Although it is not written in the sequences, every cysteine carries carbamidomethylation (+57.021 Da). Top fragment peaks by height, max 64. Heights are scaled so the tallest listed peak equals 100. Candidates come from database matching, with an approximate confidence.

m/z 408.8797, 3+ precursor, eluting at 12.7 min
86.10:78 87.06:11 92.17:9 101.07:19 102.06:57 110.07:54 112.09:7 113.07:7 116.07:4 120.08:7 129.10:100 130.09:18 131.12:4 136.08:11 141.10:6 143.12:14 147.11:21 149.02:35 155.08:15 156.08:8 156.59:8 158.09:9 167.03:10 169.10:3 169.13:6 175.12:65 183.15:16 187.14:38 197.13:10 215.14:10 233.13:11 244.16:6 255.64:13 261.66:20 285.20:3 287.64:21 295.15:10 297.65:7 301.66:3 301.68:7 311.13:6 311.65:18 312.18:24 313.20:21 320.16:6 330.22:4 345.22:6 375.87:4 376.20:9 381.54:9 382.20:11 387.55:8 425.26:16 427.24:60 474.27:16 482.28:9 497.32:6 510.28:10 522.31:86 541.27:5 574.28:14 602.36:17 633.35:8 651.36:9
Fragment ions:
y(1)	175.12
y(2)	312.18
y(2) 2+	156.59
y(3)	425.26
y(4)	522.31
y(4) 2+	261.66
y(5)	651.36
b(3)	313.20
b(4)	427.24
b(5)	574.28
b(5) 2+	287.64
y(1)-NH3	158.09
y(2)-NH3	295.15
y(5)-H2O	633.35
b(5)-CH4SO	510.28
a(3)	285.20
prec-CH4SO 3+	387.55
imm(L/I)	86.10
imm(N)	87.06
imm(E)	102.06
imm(H)	110.07
imm(R-NH3)	112.09
Ranked matches:
#1 RGVNM[+15.9949]EPIHR | almost certain
Mods: oxidation on M5 | Error: -1.7 ppm | Bonds covered: 7 of 9 | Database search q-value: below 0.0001 | Measured neutral mass: 1223.617 Da | Stretches of unproven order: R1-V3

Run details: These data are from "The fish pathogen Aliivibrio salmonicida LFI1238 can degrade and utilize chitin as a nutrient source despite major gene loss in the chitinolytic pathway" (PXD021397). The biological source of the sample is Aliivibrio salmonicida LFI1238. Experimental condition: strain: LFI1238; medium: minimal medium with 1% beta-chitin as sole carbon source; time: mid-exponential phase. Proteins were cut into peptides with trypsin. The instrument was Q Exactive, and the fragmentation method was HCD.